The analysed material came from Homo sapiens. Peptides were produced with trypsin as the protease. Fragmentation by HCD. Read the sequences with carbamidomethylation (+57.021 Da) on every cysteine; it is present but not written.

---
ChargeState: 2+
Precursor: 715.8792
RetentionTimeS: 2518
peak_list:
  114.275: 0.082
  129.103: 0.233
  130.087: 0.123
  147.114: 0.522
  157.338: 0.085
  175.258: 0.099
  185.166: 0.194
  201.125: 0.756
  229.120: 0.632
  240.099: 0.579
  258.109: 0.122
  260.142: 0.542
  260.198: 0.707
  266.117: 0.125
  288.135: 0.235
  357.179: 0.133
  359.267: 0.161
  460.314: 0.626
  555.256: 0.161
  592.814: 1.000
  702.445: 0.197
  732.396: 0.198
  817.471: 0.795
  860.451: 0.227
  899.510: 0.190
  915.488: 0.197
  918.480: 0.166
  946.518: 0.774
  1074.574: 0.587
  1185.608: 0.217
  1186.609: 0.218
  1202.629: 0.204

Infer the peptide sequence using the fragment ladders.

With m/z 715.8792 and charge 2+, the precursor has a neutral mass of 1429.744 Da.

From the C-terminus, the y series, with water plus one proton (19.018) as its origin:
y1 147.114: +128.096 = K
y2 260.198: +113.084 = L/I
y3 359.267: +99.069 = V
y4 460.314: +101.047 = T
y6 702.445: +242.131 = perhaps E + L/I, or K + N (order unknown)
y7 817.471: +115.026 = D
y8 946.518: +129.047 = E
y9 1074.574: +128.056 = Q
y10 1202.629: +128.055 = Q
From the end of the y ladder to the whole peptide (MH+): 228.12 = perhaps D + L/I, or E + V (order unknown)

b series read N-terminus first; origin at a proton (1.007):
b2 229.120: +228.113 = perhaps D + L/I, or E + V, or M + P (order unknown)
b3 357.179: +128.059 = Q

Together the steps give [228.113 Da]QQED[242.131 Da]TVLK, with each open stretch written as its mass. I and L are not distinguished.

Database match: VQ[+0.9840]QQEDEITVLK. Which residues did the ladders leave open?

228.113 Da is VQ[+0.9840], whose residues add up to 228.111.
242.131 Da is EI, whose residues add up to 242.127.
Peptide mass: 1429.730 Da (calculated).

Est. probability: 99%
Peak annotations: 129.103 -> y1-H2O+, 130.087 -> y1-NH3+, 147.114 -> y1+, 201.125 -> a2+, 229.120 -> b2+, 258.109 -> int. Q[+0.9840]Q, 260.198 -> y2+, 357.179 -> b3+, 359.267 -> y3+, 460.314 -> y4+, 592.814 -> y10-H2O++, 702.445 -> y6+, 817.471 -> y7+, 946.518 -> y8+, 1074.574 -> y9+, 1185.608 -> y10-NH3+, 1186.609 -> y10-NH3+ isotope, 1202.629 -> y10+